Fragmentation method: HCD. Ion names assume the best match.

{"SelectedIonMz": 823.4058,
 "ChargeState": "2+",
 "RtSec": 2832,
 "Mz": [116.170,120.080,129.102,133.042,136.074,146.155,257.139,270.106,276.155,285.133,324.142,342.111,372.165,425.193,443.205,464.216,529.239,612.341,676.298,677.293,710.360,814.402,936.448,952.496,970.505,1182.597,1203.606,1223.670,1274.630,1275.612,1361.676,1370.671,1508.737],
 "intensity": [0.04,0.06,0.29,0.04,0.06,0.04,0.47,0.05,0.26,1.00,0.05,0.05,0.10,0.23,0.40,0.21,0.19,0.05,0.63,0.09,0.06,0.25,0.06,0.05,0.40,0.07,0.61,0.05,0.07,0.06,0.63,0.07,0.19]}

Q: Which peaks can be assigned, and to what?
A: 276.155 is y2+ +KE, 464.216 is y4+ +GM, 676.298 is y6+ +PD, 936.448 is y8+ +IF, 1203.606 is y11+ +PGL, 1274.630 is y12+ +A, 1361.676 is y13+ +S, 1508.737 is y14+ +F, 285.133 is b2+ +HF, 372.165 is b3+ +S, 443.205 is b4+ +A, 710.360 is b7+ +PGL, 970.505 is b9+ +IF, 1182.597 is b11+ +PD, 1370.671 is b13+ +GM, 425.193 is b4-H2O+, 952.496 is b9-H2O+, 257.139 is a2+, 814.402 is parent-H2O++, 270.106 is int. PDG, 529.239 is int. PDGMK, 120.080 is Imm-F

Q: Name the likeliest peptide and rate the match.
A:
1. HFSAPGLIFPDGMKE, high, 99%

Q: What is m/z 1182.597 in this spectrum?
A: m/z 1182.597 is identified as b11+, representing the first 11 residues (HFSAPGLIFPD), charge 1+.

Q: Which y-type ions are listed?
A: y2, y4, y6, y8, y11, y12, y13 and y14.

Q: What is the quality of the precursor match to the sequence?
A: The deviation from the calculated m/z of 823.4058 is 0.0 ppm.